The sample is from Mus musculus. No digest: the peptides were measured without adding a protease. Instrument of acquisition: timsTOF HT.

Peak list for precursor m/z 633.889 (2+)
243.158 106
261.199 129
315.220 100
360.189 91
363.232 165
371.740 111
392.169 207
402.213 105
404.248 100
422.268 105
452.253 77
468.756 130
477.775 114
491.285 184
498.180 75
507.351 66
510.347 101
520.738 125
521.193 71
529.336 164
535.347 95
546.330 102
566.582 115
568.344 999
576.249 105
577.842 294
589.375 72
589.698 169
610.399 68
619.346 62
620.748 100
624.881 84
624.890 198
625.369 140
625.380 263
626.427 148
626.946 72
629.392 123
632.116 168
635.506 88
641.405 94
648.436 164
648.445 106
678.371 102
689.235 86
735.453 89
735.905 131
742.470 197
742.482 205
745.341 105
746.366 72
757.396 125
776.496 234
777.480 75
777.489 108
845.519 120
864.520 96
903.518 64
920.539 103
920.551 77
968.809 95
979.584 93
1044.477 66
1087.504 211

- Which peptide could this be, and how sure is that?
    RKHLLQSGSKL, 99%

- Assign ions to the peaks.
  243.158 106 ?
261.199 129 ?
315.220 100 ?
360.189 91 SGSK internal
363.232 165 ?
371.740 111 ?
392.169 207 ?
402.213 105 ?
404.248 100 y4
422.268 105 b3
452.253 77 ?
468.756 130 ?
477.775 114 ?
491.285 184 y5
498.180 75 ?
507.351 66 ?
510.347 101 ?
520.738 125 ?
521.193 71 ?
529.336 164 ?
535.347 95 b4
546.330 102 ?
566.582 115 ?
568.344 999 b10^2
576.249 105 ?
577.842 294 ?
589.375 72 ?
589.698 169 ?
610.399 68 ?
619.346 62 y6
620.748 100 ?
624.881 84 precursor-18^2
624.890 198 ?
625.369 140 precursor-17^2
625.380 263 ?
626.427 148 ?
626.946 72 ?
629.392 123 ?
632.116 168 ?
635.506 88 ?
641.405 94 ?
648.436 164 b5
648.445 106 ?
678.371 102 ?
689.235 86 ?
735.453 89 ?
735.905 131 ?
742.470 197 ?
742.482 205 ?
745.341 105 ?
746.366 72 ?
757.396 125 ?
776.496 234 b6
777.480 75 ?
777.489 108 ?
845.519 120 y8
864.520 96 ?
903.518 64 b8-17
920.539 103 b8
920.551 77 ?
968.809 95 ?
979.584 93 ?
1044.477 66 ?
1087.504 211 ?

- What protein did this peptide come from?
  Acyl-coenzyme A amino acid N-acyltransferase 1 (Acnat1, A2AKK5), residues 406 to 416 (shared; other genes: 1).

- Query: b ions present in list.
  b3, b4, b5, b6, b8 and b10.

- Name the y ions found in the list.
  y4, y5, y6 and y8.

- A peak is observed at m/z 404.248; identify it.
  m/z 404.248 corresponds to y4, i.e. the last 4 residues (GSKL), charge 1+.